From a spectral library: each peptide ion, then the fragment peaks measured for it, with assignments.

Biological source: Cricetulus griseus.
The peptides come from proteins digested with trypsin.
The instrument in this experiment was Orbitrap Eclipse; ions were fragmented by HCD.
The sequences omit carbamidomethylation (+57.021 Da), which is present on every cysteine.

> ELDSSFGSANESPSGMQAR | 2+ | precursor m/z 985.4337
157.06 3
175.12 18 y_1+
181.63 14
197.13 6
203.07 4 internal DS
204.09 5
215.14 12 a_2+
225.12 11 b_2-H2O+
229.12 3 internal LD
243.13 6 b_2+
246.16 11 y_2+
272.09 5
277.12 3
312.16 3
316.15 3 internal LDS
340.15 21 b_3-H2O+
346.14 4
358.16 5 b_3+
374.22 14 y_3+
409.17 3
419.16 3
427.18 12 b_4-H2O+
445.19 3 b_4+
478.19 9
496.20 9
505.26 4 y_4+
514.22 9 b_5-H2O+
532.23 4 b_5+
557.25 5
562.28 12 y_5+
566.21 3
625.26 3
643.27 7
649.31 7 y_6+
661.28 7 b_6-H2O+
679.29 4 b_6+
718.30 6 b_7-H2O+
729.34 7 y_7-NH3+
736.32 4 b_7+
746.36 97 y_7+
805.34 5 b_8-H2O+
833.39 74 y_8+
858.36 4
876.37 4 b_9-H2O+
944.43 5 y_9-H2O+
945.42 3 y_9-NH3+
962.44 32 y_9+
967.45 4
1058.47 4 y_10-H2O+
1059.46 6 y_10-NH3+
1076.48 53 y_10+
1119.46 4 b_11-H2O+
1130.50 3 y_11-NH3+
1147.52 43 y_11+
1217.53 4 y_12-NH3+
1234.55 34 y_12+
1273.56 6 y_13-H2O+
1274.54 10 y_13-NH3+
1291.57 100 y_13+
1438.64 43 y_14+
1471.73 4
1525.67 18 y_15+
1612.70 6 y_16+
1727.73 6 y_17+
Match confidence: firm, 99%

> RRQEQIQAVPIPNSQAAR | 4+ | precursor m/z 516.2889
159.08 2
175.12 5 y_1+
183.15 2
187.07 3
187.14 3
203.12 32
212.10 3
251.12 40
279.12 10
303.18 6
313.84 2 b_7+++
317.19 2 y_3+
337.52 2 b_8+++
348.14 2
363.19 3 y_7-H2O++
363.68 3 y_7-NH3++
366.15 3
368.18 2
372.19 14 y_7++
387.27 3
395.75 2
419.18 2
432.22 5
433.70 2
445.25 2 y_4+
470.26 7 b_7++
486.34 2
491.78 5
498.76 2
505.78 26 b_8++
507.23 3
507.27 4
507.77 4
532.29 8 y_5+
541.32 8
555.31 44 b_9++
563.26 2
573.37 8
581.85 2
595.29 14
603.84 10 b_10++
629.30 1 y_6-NH3+
646.33 9 y_6+
646.39 12
660.38 27 b_11++
666.32 12
693.43 3
702.42 6
704.40 1
725.37 2 y_7-H2O+
726.36 5 y_7-NH3+
735.34 2
736.33 2
743.38 30 y_7+
753.35 100
760.37 2
775.42 2
789.45 3
817.41 4
846.47 10
866.39 2
884.40 11
953.52 2 y_9+
961.50 2
Match confidence: firm, 99%